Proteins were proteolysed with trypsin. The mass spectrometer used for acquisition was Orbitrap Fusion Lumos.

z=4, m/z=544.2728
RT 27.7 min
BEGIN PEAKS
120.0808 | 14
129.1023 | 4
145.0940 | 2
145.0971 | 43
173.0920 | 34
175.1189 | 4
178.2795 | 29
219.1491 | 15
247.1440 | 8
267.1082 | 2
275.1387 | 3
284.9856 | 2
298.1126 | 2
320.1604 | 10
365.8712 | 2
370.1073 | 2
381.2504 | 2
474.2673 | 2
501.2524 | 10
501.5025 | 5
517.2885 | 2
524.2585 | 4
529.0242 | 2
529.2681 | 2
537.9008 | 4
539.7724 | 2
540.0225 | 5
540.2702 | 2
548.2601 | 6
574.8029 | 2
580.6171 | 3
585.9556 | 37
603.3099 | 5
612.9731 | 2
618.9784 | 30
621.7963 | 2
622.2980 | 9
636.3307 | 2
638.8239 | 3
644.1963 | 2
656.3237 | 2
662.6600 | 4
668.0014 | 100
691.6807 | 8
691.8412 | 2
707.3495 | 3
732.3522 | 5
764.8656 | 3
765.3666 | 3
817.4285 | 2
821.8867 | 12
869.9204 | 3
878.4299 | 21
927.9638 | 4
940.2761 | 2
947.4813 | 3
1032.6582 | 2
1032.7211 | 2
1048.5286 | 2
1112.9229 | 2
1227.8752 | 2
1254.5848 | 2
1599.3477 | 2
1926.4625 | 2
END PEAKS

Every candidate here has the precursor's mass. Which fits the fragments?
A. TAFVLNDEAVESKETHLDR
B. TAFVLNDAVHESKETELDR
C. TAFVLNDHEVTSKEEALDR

Option C: TAFVLNDHEVTSKEEALDR.

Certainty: 99%
Fragment matches: [(175.1189, "y1"), (474.2673, "y4"), (603.3099, "y5"), (732.3522, "y6"), (947.4813, "y8"), (1048.5286, "y9"), (638.8239, "y11++"), (707.3495, "y12++"), (764.8656, "y13++"), (821.8867, "y14++"), (548.2601, "y14+++"), (878.4299, "y15++"), (585.9556, "y15+++"), (927.9638, "y16++"), (618.9784, "y16+++"), (668.0014, "y17+++"), (501.2524, "y17++++"), (691.6807, "y18+++"), (173.0920, "b2"), (320.1604, "b3"), (869.9204, "y15-NH3++"), (145.0971, "a2"), (539.7724, "precursor-H2O++++"), (540.0225, "precursor-NH3++++"), (219.1491, "internal-FV-CO"), (247.1440, "internal-FV"), (267.1082, "internal-HE"), (120.0808, "immonium F"), (501.5025, "y17++++ 13C"), (540.2702, "precursor-NH3++++ 13C"), (765.3666, "y13++ 13C")]